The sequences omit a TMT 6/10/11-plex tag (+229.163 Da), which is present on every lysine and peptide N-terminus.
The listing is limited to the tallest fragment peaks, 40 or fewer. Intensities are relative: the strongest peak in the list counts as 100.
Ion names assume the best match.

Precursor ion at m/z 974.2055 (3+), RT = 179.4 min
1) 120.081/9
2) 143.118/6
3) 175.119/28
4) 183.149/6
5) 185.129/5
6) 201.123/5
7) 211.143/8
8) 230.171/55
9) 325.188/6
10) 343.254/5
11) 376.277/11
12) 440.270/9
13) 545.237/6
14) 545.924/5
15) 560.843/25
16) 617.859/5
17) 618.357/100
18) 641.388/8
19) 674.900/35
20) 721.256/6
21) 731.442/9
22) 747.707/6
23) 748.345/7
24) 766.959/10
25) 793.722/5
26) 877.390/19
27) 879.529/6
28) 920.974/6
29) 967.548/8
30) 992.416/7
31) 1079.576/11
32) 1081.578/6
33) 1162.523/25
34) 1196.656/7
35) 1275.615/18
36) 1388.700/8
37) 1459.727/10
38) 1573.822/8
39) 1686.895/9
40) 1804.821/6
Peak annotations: y1 +R = 175.119; y6 = 748.345; y7 +E = 877.390; y8 +D = 992.416; y10 +GL = 1162.523; y11 +L = 1275.615; y12 +I = 1388.700; y13 +A = 1459.727; b3 +YKE = 879.529; b3++ = 440.270; b5++ +LQ = 560.843; b6++ +D = 618.357; b7++ +I = 674.900; b8++ +I = 731.442; b9++ +A = 766.959; IA internal = 185.129; LS internal = 201.123; intact tag = 230.171
Assignment: YKELQDIIAILGLDELSEEDR [99%]
PTMs: only the fixed ones
Molecular formula: C124[13C]8H216N28[15N]2O43
Mass error: +3.4 ppm
Share of listed intensity explained: 71%
Bonds covered: 12 of 20
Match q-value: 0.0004
Organism: Arabidopsis thaliana
Neutral mass: 2919.595 Da
Stretches of unproven order: Y1-E3, L4-Q5, G12-L13, L16-D20

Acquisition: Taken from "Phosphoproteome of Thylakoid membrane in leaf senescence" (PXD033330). Material from Arabidopsis thaliana was analysed. Sample details: material: leaf thylakoid membrane; extract: phosphopeptides (Fe3+-NTA IMAC enrichment); fraction: 03. Digested with trypsin. Acquired on Q Exactive.